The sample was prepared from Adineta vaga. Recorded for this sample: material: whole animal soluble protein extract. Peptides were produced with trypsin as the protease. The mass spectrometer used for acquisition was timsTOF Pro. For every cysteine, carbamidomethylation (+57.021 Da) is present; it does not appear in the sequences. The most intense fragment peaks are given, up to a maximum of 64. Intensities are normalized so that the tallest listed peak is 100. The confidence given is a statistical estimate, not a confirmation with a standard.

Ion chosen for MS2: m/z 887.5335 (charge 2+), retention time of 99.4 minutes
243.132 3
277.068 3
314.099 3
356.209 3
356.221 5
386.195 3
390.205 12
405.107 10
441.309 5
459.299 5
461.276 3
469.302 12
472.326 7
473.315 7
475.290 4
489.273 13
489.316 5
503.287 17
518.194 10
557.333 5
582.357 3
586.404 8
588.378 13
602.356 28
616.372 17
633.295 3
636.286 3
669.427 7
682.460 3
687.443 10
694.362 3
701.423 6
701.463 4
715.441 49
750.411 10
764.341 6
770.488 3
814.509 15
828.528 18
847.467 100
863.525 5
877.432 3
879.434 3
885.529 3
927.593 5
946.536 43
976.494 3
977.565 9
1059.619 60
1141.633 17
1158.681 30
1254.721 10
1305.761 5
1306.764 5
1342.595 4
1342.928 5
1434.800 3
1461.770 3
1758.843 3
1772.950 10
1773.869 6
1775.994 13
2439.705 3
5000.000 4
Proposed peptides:
1. LLLEFVIVPYDLIAR, 0.99
Modified residues: none
Molecular formula: C87H140N18O21
Calculated mass: 1773.0440 Da
Backbone bonds with an ion: 8 of 14
Residues whose order the peaks leave open: Y10-D11, L12-R15
What each peak is:
243.132,LE internal
356.221,LLE internal
390.205,LEF internal
441.309,a4
459.299,FVIV internal
469.302,b4
472.326,y4
489.273,LEFV internal
503.287,LLEF internal
588.378,a5
616.372,b5
687.443,a6
715.441,b6
750.411,y6
828.528,b7
847.467,y7
927.593,b8
946.536,y8
1059.619,y9
1158.681,y10
1305.761,y11
1306.764,y11 isotope
1434.800,y12